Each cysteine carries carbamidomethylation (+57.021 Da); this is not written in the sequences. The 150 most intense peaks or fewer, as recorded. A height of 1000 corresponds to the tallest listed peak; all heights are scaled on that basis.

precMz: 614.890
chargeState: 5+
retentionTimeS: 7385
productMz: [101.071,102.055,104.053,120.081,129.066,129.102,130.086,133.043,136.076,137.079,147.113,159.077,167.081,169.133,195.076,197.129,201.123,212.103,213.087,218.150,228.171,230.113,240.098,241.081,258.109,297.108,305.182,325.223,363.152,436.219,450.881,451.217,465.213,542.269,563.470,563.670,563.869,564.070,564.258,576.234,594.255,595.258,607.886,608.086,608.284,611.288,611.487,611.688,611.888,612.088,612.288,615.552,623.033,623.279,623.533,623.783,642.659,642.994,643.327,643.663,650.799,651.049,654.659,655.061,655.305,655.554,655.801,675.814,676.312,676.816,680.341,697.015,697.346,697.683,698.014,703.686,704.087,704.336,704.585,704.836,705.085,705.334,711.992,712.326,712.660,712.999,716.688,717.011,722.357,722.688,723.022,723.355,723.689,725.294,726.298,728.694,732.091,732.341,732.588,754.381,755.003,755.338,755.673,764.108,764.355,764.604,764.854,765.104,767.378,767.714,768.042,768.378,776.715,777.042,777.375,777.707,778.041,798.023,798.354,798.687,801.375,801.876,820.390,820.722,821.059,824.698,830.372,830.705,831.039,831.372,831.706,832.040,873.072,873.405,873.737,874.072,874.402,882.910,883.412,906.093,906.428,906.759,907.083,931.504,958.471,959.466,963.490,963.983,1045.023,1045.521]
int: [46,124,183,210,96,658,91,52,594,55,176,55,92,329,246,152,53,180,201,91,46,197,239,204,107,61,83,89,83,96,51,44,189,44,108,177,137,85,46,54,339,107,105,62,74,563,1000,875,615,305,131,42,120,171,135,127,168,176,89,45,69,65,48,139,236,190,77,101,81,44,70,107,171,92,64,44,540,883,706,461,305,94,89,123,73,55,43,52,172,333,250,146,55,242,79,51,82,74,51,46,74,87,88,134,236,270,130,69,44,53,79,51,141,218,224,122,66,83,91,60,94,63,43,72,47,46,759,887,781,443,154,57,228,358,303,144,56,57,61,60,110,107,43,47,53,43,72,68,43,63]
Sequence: QEPVKPEEGRDMANRIGAFGYMECSAK (confident)
Elemental formula: C129H204N38O43S3; Theoretical neutral mass: 3069.4107 Da; Matched intensity: 52%; Bonds covered: 13 of 26; Order not shown by the fragments: Q1-E2, G9-Y21
Assigned peaks: 101.071 (a1+), 102.055 (immonium E), 104.053 (immonium M), 120.081 (immonium F), 129.102 (y1-H2O+), 130.086 (y1-NH3+), 133.043 (immonium C(cam)), 136.076 (immonium Y), 137.079 (immonium Y isotope), 147.113 (y1+), 201.123 (y2-NH3+), 218.150 (y2+), 230.113 (a2+), 240.098 (b2-H2O+), 241.081 (b2-NH3+), 258.109 (b2+), 305.182 (y3+), 325.223 (int PVK), 363.152 (y6++), 436.219 (b4-H2O+), 465.213 (y4+), 563.470 (y25^5), 563.670 (y25^5 isotope), 563.869 (y25^5 2nd isotope), 564.070 (y25^5 3rd isotope), 594.255 (y5+), 595.258 (y5+ isotope), 611.288 (precursor-H2O^5), 611.487 (precursor-NH3^5), 611.688 (precursor-NH3^5 isotope), 611.888 (precursor-NH3^5 2nd isotope), 612.088 (precursor-NH3^5 3rd isotope), 711.992 (y19+++), 712.326 (y19+++ isotope), 712.660 (y19+++ 2nd isotope), 712.999 (y19+++ 3rd isotope), 725.294 (y6+), 726.298 (y6+ isotope), 755.003 (y20+++), 755.338 (y20+++ isotope), 755.673 (y20+++ 2nd isotope), 798.023 (y21+++), 798.354 (y21+++ isotope), 798.687 (y21+++ 2nd isotope), 830.372 (y22+++), 830.705 (y22+++ isotope), 831.039 (y22+++ 2nd isotope), 831.372 (y22+++ 3rd isotope), 873.072 (y23+++), 873.405 (y23+++ isotope), 873.737 (y23+++ 2nd isotope), 874.072 (y23+++ 3rd isotope), 906.093 (y24+++), 906.428 (y24+++ isotope), 906.759 (y24+++ 2nd isotope)

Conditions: The analysed material came from Homo sapiens. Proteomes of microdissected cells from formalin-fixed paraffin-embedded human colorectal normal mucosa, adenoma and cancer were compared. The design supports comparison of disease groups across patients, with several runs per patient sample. Conditions of this sample: material: colorectal tissue, microdissected cells (FFPE); clinical group: adenoma. Digestion protease: trypsin. Ions fragmented via HCD.